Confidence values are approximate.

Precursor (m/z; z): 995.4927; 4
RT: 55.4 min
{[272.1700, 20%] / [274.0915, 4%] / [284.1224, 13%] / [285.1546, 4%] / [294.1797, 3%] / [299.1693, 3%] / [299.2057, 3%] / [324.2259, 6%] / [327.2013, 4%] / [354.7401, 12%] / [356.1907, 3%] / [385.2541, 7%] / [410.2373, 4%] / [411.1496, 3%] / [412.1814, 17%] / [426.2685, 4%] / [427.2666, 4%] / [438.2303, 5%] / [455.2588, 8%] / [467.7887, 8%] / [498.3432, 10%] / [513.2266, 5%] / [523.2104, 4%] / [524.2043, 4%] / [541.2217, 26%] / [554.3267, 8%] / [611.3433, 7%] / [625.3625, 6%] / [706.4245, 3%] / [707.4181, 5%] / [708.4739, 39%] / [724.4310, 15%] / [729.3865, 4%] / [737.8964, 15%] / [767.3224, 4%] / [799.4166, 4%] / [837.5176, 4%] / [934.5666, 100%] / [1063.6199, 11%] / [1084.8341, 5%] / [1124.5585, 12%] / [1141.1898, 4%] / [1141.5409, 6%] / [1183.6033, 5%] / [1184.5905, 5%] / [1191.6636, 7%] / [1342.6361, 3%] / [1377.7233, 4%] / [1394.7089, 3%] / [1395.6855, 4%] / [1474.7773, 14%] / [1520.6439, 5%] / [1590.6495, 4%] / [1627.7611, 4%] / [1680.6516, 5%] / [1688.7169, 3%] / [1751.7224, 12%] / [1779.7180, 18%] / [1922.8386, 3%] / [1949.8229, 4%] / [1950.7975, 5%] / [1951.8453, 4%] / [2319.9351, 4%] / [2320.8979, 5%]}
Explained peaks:
mz,ion
272.1700,y2 +PR
385.2541,y3 +I
498.3432,y4 +L
708.4739,y6 +PI
354.7401,y6^2
837.5176,y7 +E
934.5666,y8 +P
467.7887,y8^2
1063.6199,y9 +E
1191.6636,y10 +Q
1377.7233,y12 +GE
1474.7773,y13 +P
737.8964,y13^2
1124.5585,y19^2
455.2588,b5
554.3267,b6 +V
611.3433,b7 +G
724.4310,b8 +I
729.3865,y13-NH3^2
438.2303,b5-NH3
706.4245,b8-H2O
1394.7089,b14-H2O
427.2666,a5
284.1224,internal PGE
285.1546,internal QGV
299.1693,internal VAQ
324.2259,internal PIL
327.2013,internal GVGI
356.1907,internal VAQG
412.1814,internal PGEQ
541.2217,internal PGEQE
ID: VVAQGVGIPEDSIFTM[Oxidation]ADRGE[Carbamidomethyl]C[Carbamidomethyl]VPGEQEPEPILIPR, probability 15%; else VVAQGVGIPEDSIFTM[Oxidation]AD[Carbamidomethyl]RGEC[Carbamidomethyl]VPGEQEPEPILIPR, probability 15%
Too few site-determining ions to place the modification firmly.
Neutral mass: 3977.942 Da

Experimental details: Taxon: Homo sapiens. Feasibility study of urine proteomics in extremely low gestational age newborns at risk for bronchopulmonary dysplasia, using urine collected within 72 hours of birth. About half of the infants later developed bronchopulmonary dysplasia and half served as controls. The sample: material: urine; time: within 72 hours of birth; extract: MStern Blotting tryptic digest. The digesting enzyme was trypsin. Instrument: Q Exactive, HCD.